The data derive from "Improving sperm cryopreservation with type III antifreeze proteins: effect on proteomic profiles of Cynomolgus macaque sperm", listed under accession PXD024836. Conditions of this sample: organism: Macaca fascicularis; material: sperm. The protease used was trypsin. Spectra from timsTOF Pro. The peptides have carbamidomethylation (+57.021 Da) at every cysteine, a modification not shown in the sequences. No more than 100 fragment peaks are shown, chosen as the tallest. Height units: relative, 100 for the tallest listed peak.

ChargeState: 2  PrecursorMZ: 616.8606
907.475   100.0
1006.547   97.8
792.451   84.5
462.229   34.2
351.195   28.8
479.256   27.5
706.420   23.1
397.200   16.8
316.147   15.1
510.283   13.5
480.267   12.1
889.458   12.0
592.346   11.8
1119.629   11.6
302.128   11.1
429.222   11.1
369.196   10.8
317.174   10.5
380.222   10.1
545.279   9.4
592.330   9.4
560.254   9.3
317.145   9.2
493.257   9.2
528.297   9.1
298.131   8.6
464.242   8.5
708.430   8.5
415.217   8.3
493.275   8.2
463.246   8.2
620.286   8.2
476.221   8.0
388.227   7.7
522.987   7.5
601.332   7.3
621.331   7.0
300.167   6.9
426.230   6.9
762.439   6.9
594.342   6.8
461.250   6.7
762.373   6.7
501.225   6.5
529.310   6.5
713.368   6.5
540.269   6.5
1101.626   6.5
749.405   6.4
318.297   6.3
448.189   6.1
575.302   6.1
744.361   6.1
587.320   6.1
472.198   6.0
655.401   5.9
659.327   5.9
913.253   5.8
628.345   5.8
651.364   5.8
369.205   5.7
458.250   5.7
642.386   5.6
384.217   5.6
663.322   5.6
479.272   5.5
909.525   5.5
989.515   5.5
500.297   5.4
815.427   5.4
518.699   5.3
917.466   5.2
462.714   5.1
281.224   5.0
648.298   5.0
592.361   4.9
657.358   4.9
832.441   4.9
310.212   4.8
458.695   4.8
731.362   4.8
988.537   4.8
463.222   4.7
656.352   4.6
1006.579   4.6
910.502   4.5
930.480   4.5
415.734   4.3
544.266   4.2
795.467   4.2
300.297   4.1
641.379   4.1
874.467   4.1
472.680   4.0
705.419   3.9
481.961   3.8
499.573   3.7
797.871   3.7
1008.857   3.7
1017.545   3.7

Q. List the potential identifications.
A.
1. LLVDSILQGFK | 0.99

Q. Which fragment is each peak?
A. internal DSI at 316.147, y3 at 351.195, internal LVDS at 415.217, y4-17 at 462.229, y4 at 479.256, b5-18 at 510.283, b5 at 528.297, b6 at 641.379, y6 at 705.419, y7 at 792.451, y8 at 907.475, y9-18 at 988.537, y9-17 at 989.515, y9 at 1006.547, y10-18 at 1101.626, y10 at 1119.629

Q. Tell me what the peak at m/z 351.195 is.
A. Ion: y3. m/z: 351.195. Corresponds to the last 3 residues (GFK), charge 1+.

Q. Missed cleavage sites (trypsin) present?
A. None.